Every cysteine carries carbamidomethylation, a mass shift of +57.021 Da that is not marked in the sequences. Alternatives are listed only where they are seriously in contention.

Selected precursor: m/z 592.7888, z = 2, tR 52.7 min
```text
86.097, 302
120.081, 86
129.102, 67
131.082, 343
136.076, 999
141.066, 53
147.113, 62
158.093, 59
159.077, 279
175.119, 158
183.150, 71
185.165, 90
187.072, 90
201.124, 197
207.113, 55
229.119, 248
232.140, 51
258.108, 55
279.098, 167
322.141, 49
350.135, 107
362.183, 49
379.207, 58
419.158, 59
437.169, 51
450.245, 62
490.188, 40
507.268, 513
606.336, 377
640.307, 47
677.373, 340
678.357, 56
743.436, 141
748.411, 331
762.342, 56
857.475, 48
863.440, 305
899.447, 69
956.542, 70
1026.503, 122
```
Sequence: SAYDAAVGAFGR
Certainty: confident
PTMs: none; Formula: C52H77N15O17; Calculated monoisotopic mass: 1183.5622 Da; Intensity explained: 75%; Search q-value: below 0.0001; Residues the ladder does not order: S1-A2
Interpreted peaks:
- 120.081: F immonium
- 131.082: a2
- 136.076: Y immonium
- 141.066: b2-H2O
- 158.093: y1-NH3
- 159.077: b2
- 175.119: y1
- 187.072: internal-DA
- 232.140: y2
- 258.108: internal-DAA
- 279.098: internal-YD
- 322.141: b3
- 350.135: internal-AYD
- 362.183: y3-NH3
- 379.207: y3
- 419.158: b4-H2O
- 437.169: b4
- 450.245: y4
- 507.268: y5
- 606.336: y6
- 677.373: y7
- 748.411: y8
- 863.440: y9
- 1026.503: y10

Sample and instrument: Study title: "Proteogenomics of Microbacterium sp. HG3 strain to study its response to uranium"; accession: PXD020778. The sample material stems from Microbacterium sp. Protein cleavage by trypsin. The peptides were measured on Q Exactive HF.